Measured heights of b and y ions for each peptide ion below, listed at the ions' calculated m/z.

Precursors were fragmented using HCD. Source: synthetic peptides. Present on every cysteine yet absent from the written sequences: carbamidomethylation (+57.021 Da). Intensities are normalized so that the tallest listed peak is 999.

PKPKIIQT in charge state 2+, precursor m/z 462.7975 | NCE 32
120.07 (130) "y1"
226.15 (829) "b2"
248.12 (110) "y2"
339.24 (480) "b6(2+)"
350.22 (10) "y6(2+)"
361.21 (60) "y3"
403.27 (40) "b7(2+)"
414.27 (30) "y7(2+)"
474.29 (20) "y4"
564.39 (50) "b5"
602.39 (40) "y5"
677.47 (70) "b6"
699.44 (999) "y6"
805.53 (30) "b7"
827.53 (90) "y7"

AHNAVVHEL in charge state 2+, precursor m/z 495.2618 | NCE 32
132.10 (30) "y1"
209.10 (999) "b2"
261.14 (30) "y2"
323.15 (150) "b3"
365.19 (310) "b7(2+)"
394.18 (240) "b4"
398.20 (529) "y3"
429.71 (190) "b8(2+)"
459.74 (250) "y8(2+)"
493.25 (240) "b5"
497.27 (150) "y4"
592.32 (460) "b6"
596.34 (60) "y5"
667.38 (120) "y6"
729.38 (50) "b7"
781.42 (330) "y7"

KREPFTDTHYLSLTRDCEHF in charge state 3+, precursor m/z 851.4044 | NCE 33
166.09 (395) "y1"
303.15 (592) "y2"
414.25 (197) "b3"
556.78 (999) "b9(2+)"
592.22 (263) "y4"
638.31 (539) "b10(2+)"
694.85 (578) "b11(2+)"
707.25 (171) "y5"
720.83 (184) "y11(2+)"
738.37 (447) "b12(2+)"
839.89 (224) "y13(2+)"
874.44 (894) "b7"
964.39 (197) "y7"
975.49 (329) "b8"
981.00 (421) "b16(2+)"
1125.53 (460) "b18(2+)"
1164.51 (487) "y9"
1277.59 (421) "y10"
1440.66 (184) "y11"

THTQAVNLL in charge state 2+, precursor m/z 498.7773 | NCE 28
132.10 (190) "y1"
239.11 (90) "b2"
245.19 (200) "y2"
270.13 (40) "b5(2+)"
319.67 (130) "b6(2+)"
340.16 (30) "b3"
359.23 (30) "y3"
376.69 (70) "b7(2+)"
433.23 (110) "b8(2+)"
468.22 (90) "b4"
539.26 (440) "b5"
638.33 (350) "b6"
752.37 (999) "b7"
865.45 (220) "b8"

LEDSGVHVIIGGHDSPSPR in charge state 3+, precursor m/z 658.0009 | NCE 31
175.12 (47) "y1"
243.13 (500) "b2"
272.17 (47) "y2"
358.16 (172) "b3"
369.67 (31) "b7(2+)"
398.19 (234) "y7(2+)"
419.21 (62) "b8(2+)"
426.70 (78) "y8(2+)"
445.19 (31) "b4"
455.21 (203) "y9(2+)"
456.26 (297) "y4"
502.21 (31) "b5"
511.75 (187) "y10(2+)"
543.29 (718) "y5"
568.30 (234) "y11(2+)"
601.28 (62) "b6"
617.83 (172) "y12(2+)"
686.36 (671) "y13(2+)"
715.36 (125) "b14(2+)"
735.89 (62) "y14(2+)"
738.34 (140) "b7"
758.87 (62) "b15(2+)"
764.40 (172) "y15(2+)"
795.37 (78) "y7"
807.92 (328) "y16(2+)"
837.41 (219) "b8"
852.40 (156) "y8"
865.43 (999) "y17(2+)"
909.42 (578) "y9"
929.96 (406) "y18(2+)"
950.49 (172) "b9"
1022.50 (484) "y10"
1063.58 (47) "b10"
1135.59 (562) "y11"
1177.62 (78) "b12"
1234.65 (187) "y12"
1371.71 (47) "y13"

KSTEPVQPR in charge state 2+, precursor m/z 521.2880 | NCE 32
216.13 (130) "b2"
272.17 (100) "y2"
446.22 (80) "b4"
596.35 (809) "y5"
725.39 (180) "y6"
826.44 (490) "y7"
913.47 (999) "y8"

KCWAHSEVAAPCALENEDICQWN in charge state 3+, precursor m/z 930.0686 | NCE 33
133.06 (985) "y1"
289.13 (71) "b2"
319.14 (785) "y2"
342.16 (100) "b5(2+)"
385.67 (200) "b6(2+)"
447.20 (143) "y3"
450.20 (856) "b7(2+)"
499.73 (714) "b8(2+)"
535.25 (799) "b9(2+)"
546.25 (100) "b4"
570.77 (657) "b10(2+)"
607.23 (143) "y4"
619.29 (214) "b11(2+)"
683.31 (314) "b5"
699.31 (228) "b12(2+)"
734.83 (385) "b13(2+)"
770.34 (71) "b6"
791.37 (228) "b14(2+)"
855.89 (100) "b15(2+)"
899.38 (271) "b7"
912.91 (71) "b16(2+)"
998.45 (300) "b8"
1034.95 (257) "b18(2+)"
1069.49 (428) "b9"
1140.53 (999) "b10"

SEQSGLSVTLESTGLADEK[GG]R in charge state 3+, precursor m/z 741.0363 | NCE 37
175.12 (280) "y1"
217.08 (519) "b2"
345.14 (170) "b3"
417.26 (400) "y2"
432.17 (80) "b4"
489.19 (40) "b5"
502.26 (30) "y8(2+)"
546.30 (619) "y3"
602.28 (90) "b6"
661.33 (519) "y4"
689.31 (60) "b7"
732.36 (999) "y5"
845.45 (360) "y6"
889.43 (40) "b9"
902.47 (959) "y7"
1003.52 (410) "y8"
1090.55 (859) "y9"
1219.59 (549) "y10"
1332.68 (230) "y11"
1433.72 (330) "y12"
1532.79 (60) "y13"
1619.82 (40) "y14"

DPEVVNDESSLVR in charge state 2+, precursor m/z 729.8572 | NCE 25
175.12 (80) "y1"
213.09 (140) "b2"
274.19 (40) "y2"
342.13 (829) "b3"
387.27 (20) "y3"
441.20 (579) "b4"
474.30 (40) "y4"
509.76 (10) "y9(2+)"
540.27 (250) "b5"
561.34 (80) "y5"
623.82 (20) "y11(2+)"
654.31 (40) "b6"
672.34 (100) "y12(2+)"
690.38 (100) "y6"
769.34 (20) "b7"
805.41 (150) "y7"
898.38 (20) "b8"
919.45 (699) "y8"
1018.52 (999) "y9"
1117.58 (250) "y10"
1246.63 (70) "y11"

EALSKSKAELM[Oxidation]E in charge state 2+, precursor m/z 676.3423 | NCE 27
201.09 (799) "b2"
295.10 (999) "y2"
314.17 (400) "b3"
401.20 (200) "b4"
408.18 (400) "y3"
519.76 (200) "y9(2+)"
576.30 (999) "y10(2+)"
602.82 (599) "b11(2+)"
611.82 (799) "y11(2+)"
744.43 (400) "b7"
823.39 (999) "y7"
944.50 (400) "b9"
951.48 (599) "y8"
1038.51 (999) "y9"
1057.59 (599) "b10"

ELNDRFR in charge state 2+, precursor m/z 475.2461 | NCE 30
175.12 (385) "y1"
243.13 (120) "b2"
297.16 (72) "y4(2+)"
322.19 (253) "y2"
354.18 (144) "y5(2+)"
410.72 (999) "y6(2+)"
472.20 (72) "b4"
478.29 (156) "y3"
628.30 (120) "b5"
707.36 (72) "y5"
775.37 (132) "b6"

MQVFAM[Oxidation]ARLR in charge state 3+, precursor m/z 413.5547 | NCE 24
175.12 (20) "y1"
260.11 (220) "b2"
359.17 (30) "b3"
367.21 (60) "y6(2+)"
440.74 (330) "y7(2+)"
490.28 (999) "y8(2+)"
554.31 (440) "y9(2+)"

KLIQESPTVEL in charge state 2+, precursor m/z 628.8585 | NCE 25
132.10 (130) "y1"
242.19 (10) "b2"
261.14 (220) "y2"
355.27 (70) "b3"
360.21 (40) "y3"
398.73 (20) "b7(2+)"
449.26 (70) "b8(2+)"
483.33 (40) "b4"
498.79 (70) "b9(2+)"
558.31 (80) "y5"
563.31 (190) "b10(2+)"
612.37 (100) "b5"
645.35 (50) "y6"
699.40 (150) "b6"
796.46 (20) "b7"
897.50 (410) "b8"
902.45 (20) "y8"
996.57 (999) "b9"
1125.61 (300) "b10"

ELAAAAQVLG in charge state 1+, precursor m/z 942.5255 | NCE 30
189.12 (150) "y2"
243.13 (180) "b2"
314.17 (490) "b3"
385.21 (579) "b4"
456.25 (869) "b5"
527.28 (999) "b6"
655.34 (739) "b7"
754.41 (779) "b8"